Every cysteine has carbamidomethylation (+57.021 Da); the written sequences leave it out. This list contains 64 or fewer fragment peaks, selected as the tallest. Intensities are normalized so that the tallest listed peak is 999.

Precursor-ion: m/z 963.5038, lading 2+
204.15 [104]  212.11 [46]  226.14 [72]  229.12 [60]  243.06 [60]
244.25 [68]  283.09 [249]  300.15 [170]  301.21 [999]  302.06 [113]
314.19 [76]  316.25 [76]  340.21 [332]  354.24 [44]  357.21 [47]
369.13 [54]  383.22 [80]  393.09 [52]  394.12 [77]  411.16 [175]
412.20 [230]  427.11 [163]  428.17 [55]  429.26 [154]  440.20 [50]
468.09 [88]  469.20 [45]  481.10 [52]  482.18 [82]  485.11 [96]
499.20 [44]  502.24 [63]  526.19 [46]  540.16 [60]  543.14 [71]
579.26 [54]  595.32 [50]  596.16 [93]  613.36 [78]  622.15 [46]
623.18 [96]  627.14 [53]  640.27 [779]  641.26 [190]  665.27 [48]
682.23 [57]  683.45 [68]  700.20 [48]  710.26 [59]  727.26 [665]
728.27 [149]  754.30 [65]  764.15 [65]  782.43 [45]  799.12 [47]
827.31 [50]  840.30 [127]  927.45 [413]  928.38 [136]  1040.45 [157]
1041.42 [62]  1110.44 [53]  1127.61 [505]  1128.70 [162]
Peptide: AIENGQSVSLSISPNQPGK
Est. probability: 0.99
Next best: none close
Modified residues: none; Calculated mass: 1924.9854 Da; Mass error: +4.0 ppm; Backbone bonds with an ion: 14 of 18; Organism: Bacillus subtilis; Neutral mass: 1924.993 Da
Marked peaks:
204.15,y2
301.21,y3
429.26,y4
543.14,y5
640.27,y6
727.26,y7
840.30,y8
927.45,y9
1040.45,y10
1127.61,y11
314.19,b3
485.11,b5
613.36,b6
700.20,b7
283.09,y3-H2O
412.20,y4-NH3
526.19,y5-NH3
623.18,y6-NH3
710.26,y7-NH3
1110.44,y11-NH3
468.09,b5-NH3
595.32,b6-H2O
596.16,b6-NH3
682.23,b7-H2O
683.45,b7-NH3
782.43,b8-NH3
411.16,b4-NH3 or y4-H2O
641.26,y6+i
728.27,y7+i
928.38,y9+i
1041.42,y10+i
1128.70,y11+i

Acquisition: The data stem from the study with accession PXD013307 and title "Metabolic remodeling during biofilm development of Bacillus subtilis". Source species: Bacillus subtilis subsp. subtilis NCIB 3610 = ATCC 6051 = DSM 10. Experimental condition: strain: NCIB 3610; material: pellicle biofilm cells; time: 32 h. The digesting enzyme was trypsin. Acquired with HCD fragmentation. Expect fragment mass errors of up to 0.5 m/z.